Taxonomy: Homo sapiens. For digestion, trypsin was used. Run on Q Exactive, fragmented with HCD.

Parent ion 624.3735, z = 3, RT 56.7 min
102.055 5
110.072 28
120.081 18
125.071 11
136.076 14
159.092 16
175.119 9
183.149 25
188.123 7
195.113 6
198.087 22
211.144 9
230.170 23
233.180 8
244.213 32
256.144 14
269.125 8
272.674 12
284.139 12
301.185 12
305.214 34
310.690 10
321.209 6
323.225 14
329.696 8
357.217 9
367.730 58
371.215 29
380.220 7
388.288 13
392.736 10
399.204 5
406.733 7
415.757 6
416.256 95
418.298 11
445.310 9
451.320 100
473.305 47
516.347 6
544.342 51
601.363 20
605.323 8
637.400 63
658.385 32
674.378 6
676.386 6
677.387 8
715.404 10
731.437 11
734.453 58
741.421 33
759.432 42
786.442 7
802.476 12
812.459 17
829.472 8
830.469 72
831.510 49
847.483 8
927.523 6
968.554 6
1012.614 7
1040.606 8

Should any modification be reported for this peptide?
Yes. On the peptide: a TMTpro tag on the N-terminus and a TMTpro tag on K13.

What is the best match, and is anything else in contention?
(tmtpro)-PAAGGTAPLPPWK(tmtpro), probability 0.99

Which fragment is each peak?
y1 451.320, y2 637.400, y3 734.453, y3 2+ 367.730, y4 831.510, y4 2+ 416.256, b2 473.305, b3 544.342, b4 601.363, b5 658.385, b6 759.432, b7 830.469, b8 927.523, b9 1040.606, y2-NH3 2+ 310.690, b6-H2O 741.421, b7-H2O 812.459, a2 445.310, a3 516.347, a6 731.437, a7 802.476, a9 1012.614, int(PL-CO) 183.149, int(PP) 195.113, int(PL) 211.144, int(PW-CO) 256.144, int(PW) 284.139, immonium W 159.092, tag ion 305.214

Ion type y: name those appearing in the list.
y1, y2, y3 and y4.

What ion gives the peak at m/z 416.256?
That's y4 2+ at m/z 416.256, in other words the last 4 residues (PPWK), charge 2+.

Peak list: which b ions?
b2, b3, b4, b5, b6, b7, b8 and b9.